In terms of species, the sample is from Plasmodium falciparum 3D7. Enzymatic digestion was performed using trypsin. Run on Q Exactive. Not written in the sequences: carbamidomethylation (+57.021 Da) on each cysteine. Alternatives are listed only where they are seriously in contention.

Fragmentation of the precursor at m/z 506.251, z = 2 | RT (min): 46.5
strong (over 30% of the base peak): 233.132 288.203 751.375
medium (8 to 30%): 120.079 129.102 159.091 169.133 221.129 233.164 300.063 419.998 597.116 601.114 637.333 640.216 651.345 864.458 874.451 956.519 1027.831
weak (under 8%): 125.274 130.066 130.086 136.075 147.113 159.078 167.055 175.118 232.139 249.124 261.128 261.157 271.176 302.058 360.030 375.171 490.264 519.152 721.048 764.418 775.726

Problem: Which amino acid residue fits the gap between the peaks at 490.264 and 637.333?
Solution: The residue matching the gap of 147.069 is phenylalanine (F), residue mass 147.068.

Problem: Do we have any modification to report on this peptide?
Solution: Yes. To report: oxidation on M1.

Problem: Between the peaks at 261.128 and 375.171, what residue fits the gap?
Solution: Peak-to-peak difference 114.043; matches asparagine (N), residue mass 114.043.

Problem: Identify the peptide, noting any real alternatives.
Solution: M(ox)INFSDIR - 0.99

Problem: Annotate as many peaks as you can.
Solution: {"120.079": "immonium F", "175.118": "y(1)", "233.132": "a(2)", "261.128": "b(2)", "271.176": "y(2)-NH3", "288.203": "y(2)", "375.171": "b(3)", "490.264": "y(4)", "637.333": "y(5)", "751.375": "y(6)", "864.458": "y(7)"}

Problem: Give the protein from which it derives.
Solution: Inner membrane complex sub-compartment protein 1 (PF3D7_1011000, Q8IJT5), residues 77 to 84.